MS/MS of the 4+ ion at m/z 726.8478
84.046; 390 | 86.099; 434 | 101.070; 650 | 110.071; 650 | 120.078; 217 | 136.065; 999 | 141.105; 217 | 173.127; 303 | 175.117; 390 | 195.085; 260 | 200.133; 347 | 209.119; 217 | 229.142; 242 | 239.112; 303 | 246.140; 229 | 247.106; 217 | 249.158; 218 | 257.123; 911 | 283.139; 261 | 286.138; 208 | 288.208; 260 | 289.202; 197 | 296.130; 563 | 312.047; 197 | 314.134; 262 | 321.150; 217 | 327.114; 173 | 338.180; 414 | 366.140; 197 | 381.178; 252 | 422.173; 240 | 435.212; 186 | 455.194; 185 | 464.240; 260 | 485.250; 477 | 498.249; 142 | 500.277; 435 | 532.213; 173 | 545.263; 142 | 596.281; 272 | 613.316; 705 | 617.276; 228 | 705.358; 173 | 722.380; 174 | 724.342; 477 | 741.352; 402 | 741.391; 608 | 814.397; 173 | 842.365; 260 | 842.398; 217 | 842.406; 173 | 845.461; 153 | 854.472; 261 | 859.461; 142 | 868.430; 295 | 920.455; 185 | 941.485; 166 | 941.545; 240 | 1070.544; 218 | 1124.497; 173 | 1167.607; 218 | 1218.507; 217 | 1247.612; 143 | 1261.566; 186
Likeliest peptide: GAQYPAEHNVGHLYEAPESLQQFYR
Assignment confidence: 0.90
PTMs: none
Molecular formula: C131H186N36O40
Calculated monoisotopic mass: 2903.3627 Da
Mass error: -0.2 ppm
Backbone bonds with an ion: 9 of 24
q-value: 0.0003
Observed mass: 2903.362 Da
Order not fixed by the main ion series: G1-Q3, Y4-G11, L13-P17, S19-Q21
What each peak is: L/I immonium (86.099), a2 (101.070), H immonium (110.071), F immonium (120.078), y1 (175.117), b3-H2O (239.112), b3 (257.123), internal PES (314.134), y2-NH3 (321.150), y2 (338.180), y3 (485.250), y4-NH3 (596.281), y4 (613.316), y5-NH3 (724.342), y7 (941.485), y8 (1070.544), b11 (1124.497), b12 (1261.566)

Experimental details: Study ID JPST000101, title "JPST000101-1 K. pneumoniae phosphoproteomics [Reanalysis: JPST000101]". The sample originates from Klebsiella pneumoniae. Conditions of this sample: extract: phosphopeptide enrichment. Cleaved with trypsin. The measurements were made on TripleTOF 5600.